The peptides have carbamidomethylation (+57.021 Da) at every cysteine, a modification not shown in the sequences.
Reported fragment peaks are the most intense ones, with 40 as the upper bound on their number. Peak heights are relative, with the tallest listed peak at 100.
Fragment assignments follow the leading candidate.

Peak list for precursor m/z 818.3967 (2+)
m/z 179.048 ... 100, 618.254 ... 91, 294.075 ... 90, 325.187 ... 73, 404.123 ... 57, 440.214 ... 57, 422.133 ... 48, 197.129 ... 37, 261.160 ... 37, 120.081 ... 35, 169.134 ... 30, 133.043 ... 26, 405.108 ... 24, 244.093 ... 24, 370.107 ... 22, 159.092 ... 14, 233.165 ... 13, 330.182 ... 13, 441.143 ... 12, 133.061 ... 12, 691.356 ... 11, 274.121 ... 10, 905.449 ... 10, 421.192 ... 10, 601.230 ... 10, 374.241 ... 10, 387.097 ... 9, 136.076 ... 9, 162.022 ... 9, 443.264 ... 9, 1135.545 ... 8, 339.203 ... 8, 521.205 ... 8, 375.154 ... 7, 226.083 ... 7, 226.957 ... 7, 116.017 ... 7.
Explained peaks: [(179.048, "y1 +C"), (294.075, "y2 +D"), (422.133, "y3 +Q"), (521.205, "y4 +V"), (618.254, "y5 +P"), (261.160, "b2 +FL"), (374.241, "b3 +L"), (905.449, "b8"), (404.123, "y3-H2O"), (405.108, "y3-NH3"), (601.230, "y5-NH3"), (443.264, "b4-H2O"), (233.165, "a2"), (169.134, "internal-PV-CO"), (197.129, "internal-PV"), (244.093, "internal-QD"), (274.121, "internal-CI"), (325.187, "internal-PVQ"), (440.214, "internal-PVQD"), (120.081, "immonium F"), (133.043, "immonium C(cam)")]
Shortlist:
1. FLLSQGVCIPVQDC 99%
Mods: only the fixed ones; Molecular formula: C71H114N18O22S2; Theoretical neutral mass: 1634.7796 Da; Bonds covered: 8 of 13; From protein: IgGFc-binding protein (FCGBP, Q9Y6R7); Location: 5161-5174; Species: Homo sapiens; Specificity: one end was not made by the enzyme

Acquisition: The sample analysed here came from Homo sapiens. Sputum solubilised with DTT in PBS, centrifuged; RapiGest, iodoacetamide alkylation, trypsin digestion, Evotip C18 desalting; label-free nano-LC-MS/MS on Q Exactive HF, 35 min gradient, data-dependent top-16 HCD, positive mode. Proteolytic enzyme: trypsin. Spectra from Q Exactive HF.